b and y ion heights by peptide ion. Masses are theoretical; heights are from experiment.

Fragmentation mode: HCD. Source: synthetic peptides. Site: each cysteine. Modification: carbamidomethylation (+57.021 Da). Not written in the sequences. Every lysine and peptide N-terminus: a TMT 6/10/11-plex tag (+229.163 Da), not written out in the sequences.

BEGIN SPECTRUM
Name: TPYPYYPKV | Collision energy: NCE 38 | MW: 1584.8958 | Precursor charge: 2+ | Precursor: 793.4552
|mz|Abundance|assignment|
|:---|:---|:---|
|331.218|60|b1+|
|368.234|1|y4++|
|428.271|1|b2+|
|475.344|4|y2+|
|498.292|4|y6++|
|572.397|100|y3+|
|591.334|21|b3+|
|688.387|1|b4+|
|734.916|5|b8++|
|735.460|27|y4+|
|851.450|10|b5+|
|898.524|5|y5+|
|995.576|31|y6+|
|1014.513|8|b6+|
|1158.640|3|y7+|
|1255.692|13|y8+|
END SPECTRUM

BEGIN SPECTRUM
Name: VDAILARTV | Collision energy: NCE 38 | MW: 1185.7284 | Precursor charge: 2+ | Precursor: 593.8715
|mz|Abundance|assignment|
|:---|:---|:---|
|118.086|4|y1+|
|219.134|32|y2+|
|329.239|13|b1+|
|375.235|6|y3+|
|444.266|26|b2+|
|446.272|12|y4+|
|484.808|66|b7++|
|515.303|66|b3+|
|535.332|15|b8++|
|559.356|11|y5+|
|628.387|100|b4+|
|672.440|11|y6+|
|741.471|50|b5+|
|743.477|32|y7+|
|812.508|26|b6+|
END SPECTRUM

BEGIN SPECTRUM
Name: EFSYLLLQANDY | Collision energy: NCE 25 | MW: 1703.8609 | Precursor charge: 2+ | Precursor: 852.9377
|mz|Abundance|assignment|
|:---|:---|:---|
|297.108|23|y2+|
|411.151|27|y3+|
|482.188|31|y4+|
|610.247|35|y5+|
|756.377|23|b4+|
|869.461|80|b5+|
|982.545|100|b6+|
|1095.629|68|b7+|
|1223.687|26|b8+|
END SPECTRUM